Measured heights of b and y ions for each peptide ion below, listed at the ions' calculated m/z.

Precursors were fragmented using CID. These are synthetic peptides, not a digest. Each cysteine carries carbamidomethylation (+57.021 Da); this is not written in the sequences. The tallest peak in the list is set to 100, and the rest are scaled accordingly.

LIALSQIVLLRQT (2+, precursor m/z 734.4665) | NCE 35
	227.175:3 b2
	248.124:13 y2
	298.213:7 b3
	404.225:100 y3
	411.297:6 b4
	498.329:5 b5
	517.309:47 y4
	585.864:2 y10++
	610.908:45 b11++
	621.382:4 y11++
	626.387:10 b6
	630.393:46 y5
	674.937:53 b12++
	677.924:1 y12++
	729.462:9 y6
	739.471:5 b7
	838.540:41 b8
	842.546:12 y7
	951.624:60 b9
	970.604:7 y8
	1057.636:15 y9
	1064.708:88 b10
	1170.720:3 y10
	1220.809:88 b11
	1241.758:6 y11

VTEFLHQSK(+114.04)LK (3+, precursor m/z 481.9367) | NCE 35
	201.123:16 b2
	330.166:1 b3
	359.216:1 y5++
	364.192:1 b6++
	427.746:7 y6++
	428.222:4 b7++
	502.335:1 y3
	557.822:18 y8++
	589.367:3 y4
	590.318:2 b5
	592.807:2 b9++
	622.343:100 y9++
	649.349:2 b10++
	672.867:68 y10++
	717.425:3 y5

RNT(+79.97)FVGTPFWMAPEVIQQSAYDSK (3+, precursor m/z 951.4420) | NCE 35
	349.172:14 y3
	399.685:1 y7++
	428.689:1 b7++
	452.165:3 b3
	463.714:2 y8++
	512.235:29 y4
	520.256:3 y9++
	550.750:4 b9++
	583.272:22 y5
	599.234:5 b4
	634.312:25 y11++
	643.790:13 b10++
	670.304:40 y6
	682.838:77 y12++
	698.302:13 b5
	709.310:12 b11++
	718.357:28 y13++
	744.828:33 b12++
	755.324:5 b6
	783.877:12 y14++
	793.355:11 b13++
	798.363:31 y7
	856.371:22 b7
	857.876:49 b14++
	876.917:19 y15++
	907.410:31 b15++
	926.421:52 y8
	963.952:2 b16++
	998.977:38 y17++
	1027.982:20 b17++
	1039.505:38 y9
	1049.501:6 y18++
	1078.012:14 y19++
	1092.011:13 b18++
	1100.492:17 b9
	1127.546:17 y20++
	1135.527:18 b19++
	1138.574:18 y10
	1171.045:10 b20++
	1201.080:3 y21++
	1252.577:28 b21++
	1267.616:5 y11
	1286.572:15 b10
	1291.587:2 y22++
	1310.091:19 b22++
	1348.609:6 y23++
	1364.669:100 y12
	1417.612:11 b11
	1435.706:22 y13
	1488.649:40 b12
	1566.747:7 y14

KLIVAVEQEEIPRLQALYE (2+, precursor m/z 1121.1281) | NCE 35
	454.339:2 b4
	495.245:1 y4
	525.376:3 b5
	624.444:6 b6
	753.487:5 b7
	874.009:7 b15++
	881.545:4 b8
	892.489:3 y7
	909.528:11 b16++
	966.070:30 b17++
	989.541:100 y8
	1010.588:7 b9
	1047.602:31 b18++
	1102.625:13 y9
	1139.631:11 b10
	1231.668:10 y10
	1252.715:59 b11
	1349.767:2 b12
	1360.711:8 y11
	1488.769:8 y12
	1505.869:2 b13
	1617.812:12 y13
	1618.953:9 b14
	1716.880:6 y14
	1747.011:2 b15
	1787.917:7 y15
	1886.986:4 y16

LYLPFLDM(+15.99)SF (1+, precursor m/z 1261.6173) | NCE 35
	487.292:2 b4
	628.265:2 y5
	634.360:6 b5
	747.444:17 b6
	775.333:2 y6
	862.471:5 b7
	872.386:100 y7
	985.470:49 y8
	1009.506:16 b8
	1096.538:44 b9
	1148.533:8 y9

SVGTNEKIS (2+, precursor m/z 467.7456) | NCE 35
	187.108:18 b2
	219.134:3 y2
	244.129:2 b3
	345.177:4 b4
	347.229:2 y3
	358.682:1 b7++
	374.695:10 y7++
	415.224:15 b8++
	424.230:5 y8++
	459.220:100 b5
	476.271:3 y4
	588.262:2 b6
	590.314:7 y5
	691.362:4 y6
	716.357:9 b7
	748.384:69 y7
	829.441:23 b8

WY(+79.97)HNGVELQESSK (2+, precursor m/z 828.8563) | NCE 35
	321.177:8 y3
	430.116:14 b2
	450.219:10 y4
	483.679:2 b7++
	488.751:2 y9++
	540.221:2 b8++
	545.772:2 y10++
	567.175:15 b3
	578.278:11 y5
	604.250:3 b9++
	614.302:55 y11++
	668.772:3 b10++
	681.218:16 b4
	691.362:23 y6
	712.288:1 b11++
	735.817:25 y12++
	738.240:10 b5
	755.804:6 b12++
	820.405:100 y7
	837.308:8 b6
	919.473:7 y8
	966.351:14 b7
	976.495:30 y9
	1079.435:16 b8
	1090.537:34 y10
	1207.493:16 b9
	1227.596:33 y11
	1336.536:17 b10
	1423.568:3 b11
	1510.600:2 b12

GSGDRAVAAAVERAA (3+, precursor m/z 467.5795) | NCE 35
	273.156:29 y5++
	308.674:23 y6++
	317.109:13 b4
	344.193:66 y7++
	357.680:26 b8++
	379.711:6 y8++
	393.199:43 b9++
	428.717:65 b10++
	429.246:25 y9++
	446.236:100 y4
	473.210:1 b5
	478.251:39 b11++
	542.815:8 y11++
	544.247:4 b6
	545.304:89 y5
	600.328:1 y12++
	616.341:48 y6
	620.823:18 b13++
	628.839:2 y13++
	643.316:2 b7
	656.342:18 b14++
	687.378:43 y7
	714.353:25 b8
	758.416:2 y8
	785.390:15 b9
	856.427:19 b10
	857.484:8 y9

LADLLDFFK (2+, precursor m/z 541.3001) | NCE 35
	185.128:14 b2
	294.181:2 y2
	300.155:16 b3
	413.239:15 b4
	441.250:10 y3
	449.239:6 y7++
	484.758:8 y8++
	526.324:26 b5
	556.277:29 y4
	641.350:9 b6
	669.361:34 y5
	782.445:14 y6
	788.419:3 b7
	897.472:100 y7
	935.487:8 b8
	968.509:11 y8

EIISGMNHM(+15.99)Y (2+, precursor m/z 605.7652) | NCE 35
	182.081:2 y1
	243.134:20 b2
	329.117:3 y2
	356.218:10 b3
	428.160:13 y7++
	441.711:1 b8++
	443.250:5 b4
	466.175:10 y3
	484.702:55 y8++
	500.271:3 b5
	515.228:8 b9++
	541.244:3 y9++
	580.218:27 y4
	631.312:4 b6
	711.259:12 y5
	745.355:2 b7
	768.280:44 y6
	855.312:100 y7
	882.414:2 b8
	968.396:33 y8
	1029.449:1 b9

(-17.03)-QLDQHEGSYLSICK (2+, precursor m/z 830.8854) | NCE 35
	307.143:35 y2
	340.150:8 b3
	396.170:1 b7++
	420.228:9 y3
	435.723:2 y7++
	439.686:1 b8++
	468.209:1 b4
	507.260:42 y4
	521.217:4 b9++
	528.755:1 y9++
	577.759:22 b10++
	597.285:40 y10++
	605.268:35 b5
	620.344:14 y5
	621.275:11 b11++
	661.314:11 y11++
	677.817:1 b12++
	718.827:16 y12++
	734.310:66 b6
	757.833:6 b13++
	775.369:2 y13++
	783.407:24 y6
	791.332:9 b7
	870.439:13 y7
	878.364:12 b8
	927.460:100 y8
	1041.427:21 b9
	1056.503:73 y9
	1154.511:58 b10
	1193.562:27 y10
	1241.543:20 b11
	1321.620:2 y11
	1354.627:12 b12
	1514.658:16 b13

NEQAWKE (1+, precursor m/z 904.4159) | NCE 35
	276.155:7 y2
	372.151:51 b3
	443.188:100 b4
	462.235:38 y3
	533.272:29 y4
	629.268:76 b5
	661.330:32 y5
	757.363:9 b6
	790.373:10 y6

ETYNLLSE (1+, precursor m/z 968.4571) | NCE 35
	508.204:7 b4
	575.304:13 y5
	621.288:49 b5
	734.372:100 b6
	738.367:6 y6
	821.404:27 b7

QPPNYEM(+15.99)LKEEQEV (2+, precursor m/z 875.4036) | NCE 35
	375.187:20 y3
	504.230:13 y4
	633.273:20 y5
	657.300:13 y10++
	688.314:20 b11++
	729.320:13 b6
	752.343:7 b12++
	761.368:100 y6
	762.848:100 y12++
	811.374:87 y13++
	816.864:47 b13++
	989.440:13 b8
	1021.487:47 y8
	1150.530:67 y9
	1313.593:20 y10
	1524.689:20 y12